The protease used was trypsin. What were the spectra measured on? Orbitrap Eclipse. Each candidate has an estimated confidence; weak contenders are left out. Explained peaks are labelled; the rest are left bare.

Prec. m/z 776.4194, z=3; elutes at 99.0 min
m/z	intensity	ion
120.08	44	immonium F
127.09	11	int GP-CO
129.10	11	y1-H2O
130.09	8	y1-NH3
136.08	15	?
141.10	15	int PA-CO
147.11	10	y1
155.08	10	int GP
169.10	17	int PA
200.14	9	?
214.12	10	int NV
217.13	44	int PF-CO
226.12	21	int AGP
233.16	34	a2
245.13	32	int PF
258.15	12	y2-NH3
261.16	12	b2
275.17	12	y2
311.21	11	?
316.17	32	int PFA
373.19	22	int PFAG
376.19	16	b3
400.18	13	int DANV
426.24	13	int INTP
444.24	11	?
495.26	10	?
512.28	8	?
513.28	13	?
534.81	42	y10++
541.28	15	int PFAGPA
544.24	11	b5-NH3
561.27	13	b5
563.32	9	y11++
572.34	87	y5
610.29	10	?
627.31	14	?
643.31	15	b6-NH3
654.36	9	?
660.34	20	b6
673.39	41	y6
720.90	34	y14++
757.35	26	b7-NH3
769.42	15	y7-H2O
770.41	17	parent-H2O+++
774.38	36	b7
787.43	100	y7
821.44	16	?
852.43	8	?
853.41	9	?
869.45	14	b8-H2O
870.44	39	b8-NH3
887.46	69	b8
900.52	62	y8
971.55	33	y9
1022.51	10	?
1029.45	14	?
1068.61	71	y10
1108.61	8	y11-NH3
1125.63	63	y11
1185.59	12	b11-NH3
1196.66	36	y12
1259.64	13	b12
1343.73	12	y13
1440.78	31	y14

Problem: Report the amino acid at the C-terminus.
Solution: It is lysine (K).

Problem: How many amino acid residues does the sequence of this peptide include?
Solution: 22 amino acid residues.

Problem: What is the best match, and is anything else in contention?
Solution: FLDANVNIPFAGPAINTPSLQK
Estimated probability: 0.99

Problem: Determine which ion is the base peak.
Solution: The ion y7 accounts for m/z 787.43: the last 7 residues (NTPSLQK), charge 1+.

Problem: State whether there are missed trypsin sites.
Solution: Zero missed sites.

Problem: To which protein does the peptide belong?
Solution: NADP-dependent oxidoreductase domain-containing protein (KIW84_057180, A0A9D4X0A7, Pisum sativum), residues 265 to 286.